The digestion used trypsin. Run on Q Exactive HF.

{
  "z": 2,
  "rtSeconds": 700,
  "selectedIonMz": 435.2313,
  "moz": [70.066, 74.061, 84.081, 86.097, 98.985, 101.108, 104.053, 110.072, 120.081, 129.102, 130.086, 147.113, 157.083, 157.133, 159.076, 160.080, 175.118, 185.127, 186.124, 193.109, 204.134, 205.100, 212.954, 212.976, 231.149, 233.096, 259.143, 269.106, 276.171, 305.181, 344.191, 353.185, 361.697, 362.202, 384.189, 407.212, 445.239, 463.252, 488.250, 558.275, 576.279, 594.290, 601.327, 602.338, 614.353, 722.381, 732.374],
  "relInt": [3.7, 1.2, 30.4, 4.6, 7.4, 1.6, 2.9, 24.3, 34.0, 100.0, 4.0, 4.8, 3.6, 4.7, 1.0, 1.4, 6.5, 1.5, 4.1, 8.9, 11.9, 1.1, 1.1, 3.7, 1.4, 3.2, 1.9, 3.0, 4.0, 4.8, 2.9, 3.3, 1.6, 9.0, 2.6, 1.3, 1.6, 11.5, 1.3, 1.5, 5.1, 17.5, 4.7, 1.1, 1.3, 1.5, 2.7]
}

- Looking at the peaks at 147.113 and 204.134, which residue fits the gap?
  gap=57.021; residue=glycine (G); residue mass=57.021

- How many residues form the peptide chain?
  Residues: 8.

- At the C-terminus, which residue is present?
  The residue is lysine (K).

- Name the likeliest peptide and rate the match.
  1. FKMTGTGK, confident

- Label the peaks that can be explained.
  74.061 -> immonium T | 84.081 -> immonium K-NH3 | 101.108 -> immonium K | 104.053 -> immonium M | 120.081 -> immonium F | 129.102 -> y1-H2O | 130.086 -> y1-NH3 | 147.113 -> y1 | 186.124 -> y2-H2O | 204.134 -> y2 | 259.143 -> b2-NH3 | 276.171 -> b2 | 305.181 -> y3 | 344.191 -> y4-H2O | 353.185 -> y7-NH3 2+ | 361.697 -> y7 2+ | 362.202 -> y4 | 407.212 -> b3 | 445.239 -> y5-H2O | 463.252 -> y5 | 576.279 -> y6-H2O | 594.290 -> y6 | 722.381 -> y7